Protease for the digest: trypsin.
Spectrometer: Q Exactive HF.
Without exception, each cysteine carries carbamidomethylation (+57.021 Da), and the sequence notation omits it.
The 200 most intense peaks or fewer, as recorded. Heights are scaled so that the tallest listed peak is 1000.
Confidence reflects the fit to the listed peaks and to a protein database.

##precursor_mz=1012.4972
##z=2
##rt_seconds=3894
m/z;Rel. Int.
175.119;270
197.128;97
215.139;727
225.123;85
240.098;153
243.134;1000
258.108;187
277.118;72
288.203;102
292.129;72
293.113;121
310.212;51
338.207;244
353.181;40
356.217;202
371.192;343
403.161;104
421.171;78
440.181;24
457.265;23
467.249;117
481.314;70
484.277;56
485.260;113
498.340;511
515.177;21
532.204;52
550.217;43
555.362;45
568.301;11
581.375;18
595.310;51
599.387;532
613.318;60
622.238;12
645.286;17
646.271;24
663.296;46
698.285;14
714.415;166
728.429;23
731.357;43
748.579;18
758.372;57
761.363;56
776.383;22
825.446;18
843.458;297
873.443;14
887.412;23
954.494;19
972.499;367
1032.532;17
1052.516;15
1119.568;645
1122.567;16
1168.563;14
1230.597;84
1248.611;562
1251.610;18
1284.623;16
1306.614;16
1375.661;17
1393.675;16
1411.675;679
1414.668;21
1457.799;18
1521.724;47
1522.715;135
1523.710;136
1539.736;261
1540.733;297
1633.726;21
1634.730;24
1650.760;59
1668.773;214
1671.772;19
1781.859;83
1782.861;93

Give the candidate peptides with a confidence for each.
EILEQYEFEEDTPIIR
Confidence in the match: 99%
Other contenders: none

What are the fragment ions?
[(175.119, "y1"), (288.203, "y2"), (498.340, "y4"), (599.387, "y5"), (714.415, "y6"), (843.458, "y7"), (972.499, "y8"), (1119.568, "y9"), (1248.611, "y10"), (1411.675, "y11"), (1539.736, "y12"), (1668.773, "y13"), (1781.859, "y14"), (243.134, "b2"), (356.217, "b3"), (485.260, "b4"), (613.318, "b5"), (776.383, "b6"), (481.314, "y4-NH3"), (581.375, "y5-H2O"), (825.446, "y7-H2O"), (954.494, "y8-H2O"), (1230.597, "y10-H2O"), (1393.675, "y11-H2O"), (1521.724, "y12-H2O"), (1522.715, "y12-NH3"), (761.363, "y12-H2O²⁺"), (1650.760, "y13-H2O"), (225.123, "b2-H2O"), (338.207, "b3-H2O"), (467.249, "b4-H2O"), (595.310, "b5-H2O"), (758.372, "b6-H2O"), (887.412, "b7-H2O"), (215.139, "a2"), (457.265, "a4"), (240.098, "int(EQ-H2O)"), (258.108, "int(EQ)"), (277.118, "int(EF)"), (292.129, "int(QY)"), (293.113, "int(YE)"), (353.181, "int(LEQ-H2O)"), (371.192, "int(LEQ)"), (403.161, "int(EQY-H2O)"), (421.171, "int(EQY)"), (440.181, "int(YEF)"), (484.277, "int(ILEQ)"), (550.217, "int(EQYE)"), (1523.710, "y12-NH3+i"), (1540.733, "y12+i"), (1782.861, "y14+i")]

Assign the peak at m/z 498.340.
Peak m/z 498.340 -> y4: the last 4 residues (PIIR), charge 1+.

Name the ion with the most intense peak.
The identity of the m/z 243.134 peak is b2: the first 2 residues (EI), charge 1+.